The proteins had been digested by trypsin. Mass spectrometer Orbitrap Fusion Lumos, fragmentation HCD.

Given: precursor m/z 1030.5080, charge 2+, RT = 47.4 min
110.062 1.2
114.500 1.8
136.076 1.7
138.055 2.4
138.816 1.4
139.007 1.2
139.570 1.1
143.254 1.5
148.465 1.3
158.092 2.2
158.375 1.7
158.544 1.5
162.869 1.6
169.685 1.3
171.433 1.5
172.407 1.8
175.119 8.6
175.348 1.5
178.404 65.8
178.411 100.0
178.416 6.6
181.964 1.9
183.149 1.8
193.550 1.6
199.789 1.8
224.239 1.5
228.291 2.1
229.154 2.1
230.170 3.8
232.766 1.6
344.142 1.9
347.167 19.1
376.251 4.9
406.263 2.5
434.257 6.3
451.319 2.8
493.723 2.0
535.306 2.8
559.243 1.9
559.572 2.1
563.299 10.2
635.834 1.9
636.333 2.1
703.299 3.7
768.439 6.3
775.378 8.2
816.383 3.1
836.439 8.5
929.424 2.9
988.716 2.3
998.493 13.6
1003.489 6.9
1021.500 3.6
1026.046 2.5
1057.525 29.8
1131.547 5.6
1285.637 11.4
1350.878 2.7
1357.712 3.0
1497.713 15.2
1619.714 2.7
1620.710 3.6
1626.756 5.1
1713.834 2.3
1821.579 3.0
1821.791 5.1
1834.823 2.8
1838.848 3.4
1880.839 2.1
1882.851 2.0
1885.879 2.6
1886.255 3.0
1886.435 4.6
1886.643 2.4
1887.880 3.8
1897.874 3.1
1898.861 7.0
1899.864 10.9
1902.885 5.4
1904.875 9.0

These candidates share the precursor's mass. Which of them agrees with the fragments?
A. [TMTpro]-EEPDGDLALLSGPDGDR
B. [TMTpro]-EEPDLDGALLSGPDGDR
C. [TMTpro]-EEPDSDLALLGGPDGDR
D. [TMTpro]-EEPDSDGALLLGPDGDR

The answer is B, [TMTpro]-EEPDLDGALLSGPDGDR. In terms of matched b and y ions, the counts are 15 for A, 17 for B, 11 for C and 11 for D.

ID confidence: 99%
Annotation: 1057.525 is y11+, 347.167 is y3+, 1497.713 is y15+, 1285.637 is y13+, 563.299 is b2+, 175.119 is y1+, 775.378 is b4+, 1003.489 is b6+, 434.257 is b1+, 1131.547 is b8+, 1626.756 is y16+, 703.299 is y7+, 1021.500 is parent-H2O++, 816.383 is y8+, 1357.712 is b10+, 535.306 is a2+, 1885.879 is b16+, 406.263 is a1+, 1713.834 is b14+, 158.092 is y1-NH3+, 344.142 is int DLD, 559.243 is y5+